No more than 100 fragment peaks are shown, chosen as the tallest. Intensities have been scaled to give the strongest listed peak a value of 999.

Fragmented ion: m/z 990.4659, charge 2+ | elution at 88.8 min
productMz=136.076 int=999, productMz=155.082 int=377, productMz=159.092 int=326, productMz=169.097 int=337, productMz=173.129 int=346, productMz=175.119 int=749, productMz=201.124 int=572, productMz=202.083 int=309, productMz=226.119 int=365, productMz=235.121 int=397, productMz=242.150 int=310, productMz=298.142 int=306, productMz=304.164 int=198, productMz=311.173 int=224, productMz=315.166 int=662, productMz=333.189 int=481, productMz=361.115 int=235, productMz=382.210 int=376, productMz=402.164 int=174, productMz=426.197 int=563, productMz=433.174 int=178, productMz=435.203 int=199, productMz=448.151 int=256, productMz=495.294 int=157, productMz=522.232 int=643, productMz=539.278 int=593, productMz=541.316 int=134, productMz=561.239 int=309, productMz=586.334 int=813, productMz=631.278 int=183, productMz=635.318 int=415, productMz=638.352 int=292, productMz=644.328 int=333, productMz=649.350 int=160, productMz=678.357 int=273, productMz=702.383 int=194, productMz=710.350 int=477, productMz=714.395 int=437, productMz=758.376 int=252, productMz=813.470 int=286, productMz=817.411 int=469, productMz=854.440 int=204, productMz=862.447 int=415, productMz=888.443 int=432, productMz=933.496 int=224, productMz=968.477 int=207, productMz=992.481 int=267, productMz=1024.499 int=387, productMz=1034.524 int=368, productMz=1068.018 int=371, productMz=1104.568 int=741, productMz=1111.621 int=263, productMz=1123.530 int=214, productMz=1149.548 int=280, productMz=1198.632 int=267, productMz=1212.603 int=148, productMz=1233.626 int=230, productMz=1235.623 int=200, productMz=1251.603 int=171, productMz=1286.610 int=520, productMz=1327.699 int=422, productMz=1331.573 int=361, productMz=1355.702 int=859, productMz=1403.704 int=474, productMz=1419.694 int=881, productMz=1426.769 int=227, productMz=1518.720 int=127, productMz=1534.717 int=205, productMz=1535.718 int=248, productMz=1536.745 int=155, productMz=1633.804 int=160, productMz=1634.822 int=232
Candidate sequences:
#1 LSNMDPAM[Oxidation]LENLLSMER, probability 99%
Molecular formula: C81H138N22O29S3; Precursor mass error: +0.5 ppm; Matched intensity: 36%; Bonds covered: 12 of 16; Organism: Mus musculus; Measured neutral mass: 1978.917 Da; Residues the ladder does not order: L1-S2, P6-A7, L9-E10, N11-L12
What each peak is: 173.129 (a2); 175.119 (y1); 201.124 (b2); 298.142 (b3-NH3); 304.164 (y2); 315.166 (b3); 361.115 (internal NMD); 435.203 (y3); 448.151 (internal SNMD); 522.232 (y4); 561.239 (b5); 635.318 (y5); 678.357 (y12-CH4SO^2); 710.350 (y12^2); 862.447 (y7); 1104.568 (y9); 1251.603 (y10); 1355.702 (y12-CH4SO); 1419.694 (y12); 1534.717 (y13); 1535.718 (y13 iso1)

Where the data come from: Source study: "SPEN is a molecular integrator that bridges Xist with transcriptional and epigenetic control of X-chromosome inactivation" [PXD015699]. The sample originates from Mus musculus. Sample details: material: nuclear extract; extract: GFP-trap immunoprecipitate. The digestion used trypsin. Tandem mass spectra were obtained on Q Exactive HF-X by means of HCD fragmentation.